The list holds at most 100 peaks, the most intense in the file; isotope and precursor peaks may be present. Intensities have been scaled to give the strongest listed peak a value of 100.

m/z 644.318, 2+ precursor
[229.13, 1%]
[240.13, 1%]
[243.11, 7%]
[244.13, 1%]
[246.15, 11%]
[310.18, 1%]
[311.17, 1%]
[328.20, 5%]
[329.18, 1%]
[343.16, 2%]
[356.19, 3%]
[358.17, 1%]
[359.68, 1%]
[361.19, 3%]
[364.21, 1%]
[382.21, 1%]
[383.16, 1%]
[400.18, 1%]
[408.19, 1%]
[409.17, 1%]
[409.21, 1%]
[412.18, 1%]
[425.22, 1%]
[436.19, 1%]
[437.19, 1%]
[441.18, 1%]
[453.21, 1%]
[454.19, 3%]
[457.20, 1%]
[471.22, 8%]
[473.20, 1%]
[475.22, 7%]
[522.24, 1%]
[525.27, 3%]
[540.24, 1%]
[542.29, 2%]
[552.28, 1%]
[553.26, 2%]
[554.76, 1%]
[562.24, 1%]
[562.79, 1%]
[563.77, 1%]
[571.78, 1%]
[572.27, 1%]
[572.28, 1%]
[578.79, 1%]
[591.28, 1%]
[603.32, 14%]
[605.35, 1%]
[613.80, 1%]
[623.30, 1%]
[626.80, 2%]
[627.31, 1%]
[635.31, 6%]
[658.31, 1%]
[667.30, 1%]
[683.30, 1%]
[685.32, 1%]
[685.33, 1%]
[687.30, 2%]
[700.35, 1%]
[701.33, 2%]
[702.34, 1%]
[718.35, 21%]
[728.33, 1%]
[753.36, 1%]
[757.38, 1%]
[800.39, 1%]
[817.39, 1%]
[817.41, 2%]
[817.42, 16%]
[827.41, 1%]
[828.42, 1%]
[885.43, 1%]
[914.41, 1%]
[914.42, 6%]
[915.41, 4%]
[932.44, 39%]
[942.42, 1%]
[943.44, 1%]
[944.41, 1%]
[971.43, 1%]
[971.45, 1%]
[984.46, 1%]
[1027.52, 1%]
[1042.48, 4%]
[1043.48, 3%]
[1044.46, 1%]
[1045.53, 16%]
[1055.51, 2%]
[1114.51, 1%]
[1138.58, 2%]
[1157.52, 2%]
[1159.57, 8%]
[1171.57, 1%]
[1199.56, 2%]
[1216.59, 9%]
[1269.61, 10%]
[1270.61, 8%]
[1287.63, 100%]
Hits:
  AGNIDVDKNDAR (confident)
Calculated mass: 1286.6215 Da
Intensity explained: 80%
Bonds covered: 10 of 11
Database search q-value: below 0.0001
From protein: Chemoreceptor McpA (mcpA, Q00986)
Location: 80-91
Organism: Caulobacter vibrioides
Order not shown by the fragments: A11-R12
Fragment assignments: {"229.13": "y2-NH3+", "243.11": "b3+", "244.13": "internal-DK", "246.15": "y2+", "328.20": "a4+", "343.16": "internal-NID", "356.19": "b4+", "358.17": "internal-DKN", "359.68": "y6++", "361.19": "y3+", "400.18": "internal-GNID", "409.21": "y7++", "453.21": "b5-H2O+", "454.19": "b5-NH3+", "471.22": "b5+", "473.20": "internal-DKND", "475.22": "y4+", "552.28": "b6-H2O+", "553.26": "b6-NH3+", "571.78": "y10-NH3++", "603.32": "y5+", "635.31": "parent-H2O++", "667.30": "b7-H2O+", "685.32": "b7+", "701.33": "y6-NH3+", "718.35": "y6+", "800.39": "y7-NH3+", "817.42": "y7+", "915.41": "y8-NH3+", "932.44": "y8+", "1027.52": "y9-H2O+", "1042.48": "b10+", "1043.48": "b10+ M+1", "1045.53": "y9+", "1159.57": "y10+", "1199.56": "y11-NH3+", "1216.59": "y11+", "1287.63": "parent+"}

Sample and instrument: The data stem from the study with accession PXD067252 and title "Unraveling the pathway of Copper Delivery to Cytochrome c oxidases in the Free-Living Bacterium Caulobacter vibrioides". Sample organism: Caulobacter vibrioides NA1000. Conditions of this sample: strain: NA1000; material: whole cells. The digestion used trypsin. The peptides were measured on timsTOF Pro.